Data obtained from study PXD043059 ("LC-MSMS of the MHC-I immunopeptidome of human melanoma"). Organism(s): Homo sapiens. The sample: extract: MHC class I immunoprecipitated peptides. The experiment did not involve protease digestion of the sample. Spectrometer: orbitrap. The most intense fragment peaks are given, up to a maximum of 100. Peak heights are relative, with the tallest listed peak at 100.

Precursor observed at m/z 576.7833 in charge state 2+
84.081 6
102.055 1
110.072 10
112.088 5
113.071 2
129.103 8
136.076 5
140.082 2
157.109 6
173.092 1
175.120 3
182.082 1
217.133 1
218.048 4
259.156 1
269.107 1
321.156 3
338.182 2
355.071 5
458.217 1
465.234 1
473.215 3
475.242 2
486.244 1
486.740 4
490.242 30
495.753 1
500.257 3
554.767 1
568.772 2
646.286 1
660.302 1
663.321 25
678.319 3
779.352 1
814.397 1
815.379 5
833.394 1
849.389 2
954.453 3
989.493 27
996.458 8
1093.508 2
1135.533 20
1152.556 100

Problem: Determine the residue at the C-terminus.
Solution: Tyrosine (Y).

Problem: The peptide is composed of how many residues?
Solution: It contains 9 residues.

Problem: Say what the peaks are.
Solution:
110.072 → H immonium
112.088 → R-17 immonium
136.076 → Y immonium
182.082 → y1
321.156 → y2-17
338.182 → y2
458.217 → y3-17
473.215 → b4-17
475.242 → y3
486.244 → b8^2
490.242 → b4
663.321 → y5
678.319 → b6
815.379 → b7
849.389 → y7
954.453 → b8-17
996.458 → y8
1152.556 → p

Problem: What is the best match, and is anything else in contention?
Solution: RFADSTHRY (secure, 99%)

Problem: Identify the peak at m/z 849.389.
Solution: The m/z 849.389 peak is y7, meaning the last 7 residues (ADSTHRY), charge 1+.

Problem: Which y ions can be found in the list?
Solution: y1, y2, y3, y5, y7 and y8.

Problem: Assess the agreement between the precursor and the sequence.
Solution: The calculated m/z comes out at 576.7809, for an error of +4.2 ppm.